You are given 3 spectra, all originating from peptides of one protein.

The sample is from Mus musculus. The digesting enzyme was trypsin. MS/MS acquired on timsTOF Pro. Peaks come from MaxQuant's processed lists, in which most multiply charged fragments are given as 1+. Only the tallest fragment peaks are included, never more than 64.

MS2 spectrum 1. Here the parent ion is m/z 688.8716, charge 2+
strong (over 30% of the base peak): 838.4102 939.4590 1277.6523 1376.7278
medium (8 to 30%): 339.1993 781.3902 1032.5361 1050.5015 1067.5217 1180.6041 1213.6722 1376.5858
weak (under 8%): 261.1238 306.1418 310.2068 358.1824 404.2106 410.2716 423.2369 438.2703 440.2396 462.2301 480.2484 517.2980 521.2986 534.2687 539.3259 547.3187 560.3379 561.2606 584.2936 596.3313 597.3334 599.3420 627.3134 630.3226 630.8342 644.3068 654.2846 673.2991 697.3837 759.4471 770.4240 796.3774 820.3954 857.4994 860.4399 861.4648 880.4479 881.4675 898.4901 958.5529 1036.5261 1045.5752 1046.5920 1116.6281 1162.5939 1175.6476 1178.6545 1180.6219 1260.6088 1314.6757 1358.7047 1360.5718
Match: VPLQTGPGFTMTK (confidence 0.90)
Fragment assignments: y4 at 480.2484 | y5 at 627.3134 | y7 at 781.3902 | y8 at 838.4102 | y9 at 939.4590 | y10 at 1067.5217 | y10++ at 534.2687 | y11 at 1180.6041 | y12 at 1277.6523 | b3 at 310.2068 | b4 at 438.2703 | b5 at 539.3259 | b6 at 596.3313 | y4-H2O at 462.2301 | y8-H2O at 820.3954 | y10-NH3 at 1050.5015 | y11-H2O at 1162.5939 | y12-NH3 at 1260.6088 | y12-H2O++ at 630.3226 | b5-H2O at 521.2986 | b9-NH3 at 880.4479 | p at 1376.7278 | int(GFT) at 306.1418 | int(PLQ) at 339.1993

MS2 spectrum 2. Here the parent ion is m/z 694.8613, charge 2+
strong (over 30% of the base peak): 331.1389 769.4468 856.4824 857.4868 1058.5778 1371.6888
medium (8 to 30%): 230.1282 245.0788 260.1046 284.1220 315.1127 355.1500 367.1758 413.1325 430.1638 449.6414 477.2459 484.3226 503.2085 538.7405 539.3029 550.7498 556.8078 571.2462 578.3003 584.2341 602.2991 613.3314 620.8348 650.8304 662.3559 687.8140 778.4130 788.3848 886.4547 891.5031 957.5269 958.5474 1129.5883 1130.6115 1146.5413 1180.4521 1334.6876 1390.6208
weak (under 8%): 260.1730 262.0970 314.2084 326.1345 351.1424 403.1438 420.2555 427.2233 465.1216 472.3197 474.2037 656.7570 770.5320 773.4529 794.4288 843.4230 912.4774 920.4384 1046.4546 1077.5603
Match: MQATTSPTSPVIR (confidence 0.99)
Fragment assignments: y4 at 484.3226 | y7 at 769.4468 | y8 at 856.4824 | y9 at 957.5269 | y10 at 1058.5778 | b2 at 260.1046 | b3 at 331.1389 | y12-NH3++ at 620.8348

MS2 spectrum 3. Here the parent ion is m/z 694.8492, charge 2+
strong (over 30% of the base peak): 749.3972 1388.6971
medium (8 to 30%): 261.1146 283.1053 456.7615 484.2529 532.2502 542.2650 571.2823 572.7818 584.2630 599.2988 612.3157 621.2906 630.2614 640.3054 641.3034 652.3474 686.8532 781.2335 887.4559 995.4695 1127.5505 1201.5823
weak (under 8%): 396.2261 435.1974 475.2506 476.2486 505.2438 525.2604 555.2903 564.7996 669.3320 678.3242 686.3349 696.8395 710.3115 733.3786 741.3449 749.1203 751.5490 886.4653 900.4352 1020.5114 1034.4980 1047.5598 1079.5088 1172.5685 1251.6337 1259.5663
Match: SSSQLHPPAEHAK (confidence 0.99)
Fragment assignments: y4 at 484.2529 | y5 at 555.2903 | y6 at 652.3474 | y7 at 749.3972 | y8 at 886.4653 | b6 at 640.3054 | b10 at 1034.4980 | y11-NH3++ at 599.2988 | a6 at 612.3157 | p-NH3++ at 686.3349 | p at 1388.6971 | int(PAEH) at 435.1974 | int(PPAEH) at 532.2502

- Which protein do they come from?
  IQ domain-containing protein N (Iqcn, A0A1D5RMD1).

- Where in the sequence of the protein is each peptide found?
  MQATTSPTSPVIR (328-340), VPLQTGPGFTMTK (393-405), SSSQLHPPAEHAK (751-763).

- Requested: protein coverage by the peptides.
  39 of 1437 residues, which is 3%.